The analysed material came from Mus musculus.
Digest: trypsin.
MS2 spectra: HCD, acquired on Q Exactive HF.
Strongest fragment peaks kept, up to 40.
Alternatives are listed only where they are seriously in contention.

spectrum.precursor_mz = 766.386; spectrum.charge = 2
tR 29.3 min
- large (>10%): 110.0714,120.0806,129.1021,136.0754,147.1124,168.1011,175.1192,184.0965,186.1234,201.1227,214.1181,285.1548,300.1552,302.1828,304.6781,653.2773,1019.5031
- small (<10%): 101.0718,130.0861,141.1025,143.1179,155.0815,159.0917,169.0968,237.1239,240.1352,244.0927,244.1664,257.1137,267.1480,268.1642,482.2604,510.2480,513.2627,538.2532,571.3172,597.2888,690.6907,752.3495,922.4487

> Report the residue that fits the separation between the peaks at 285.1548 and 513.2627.
The gap is 228.1079, which matches lysine (K) with succinylation, residue mass 228.1110.

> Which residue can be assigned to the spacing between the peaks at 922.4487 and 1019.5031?
That is a gap of 97.0544, so it matches proline (P) (residue mass 97.0528).

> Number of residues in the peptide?
Length: 13 residues.

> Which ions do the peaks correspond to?
| m/z | ion |
|---|---|
| 147.1124 | y1 +K |
| 538.2532 | y4 +DFE |
| 653.2773 | y5 +D |
| 752.3495 | y6 +V |
| 922.4487 | y8 +GL |
| 1019.5031 | y9 +P |
| 510.2480 | y9^2 |
| 214.1181 | b2 +NV |
| 285.1548 | b3 +A |
| 513.2627 | b4 +K[+100.0160] |
| 129.1021 | y1-H2O |
| 130.0861 | y1-NH3 |
| 267.1480 | b3-H2O |
| 186.1234 | a2 |
| 155.0815 | internal PG |
| 268.1642 | internal PGL |
| 300.1552 | internal AK[+100.0160] |
| 482.2604 | internal PGLVD |
| 597.2888 | internal PGLVDD |
| 120.0806 | immonium F |

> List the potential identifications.
* NVAK[+100.0160]PGLVDDFEK | 90%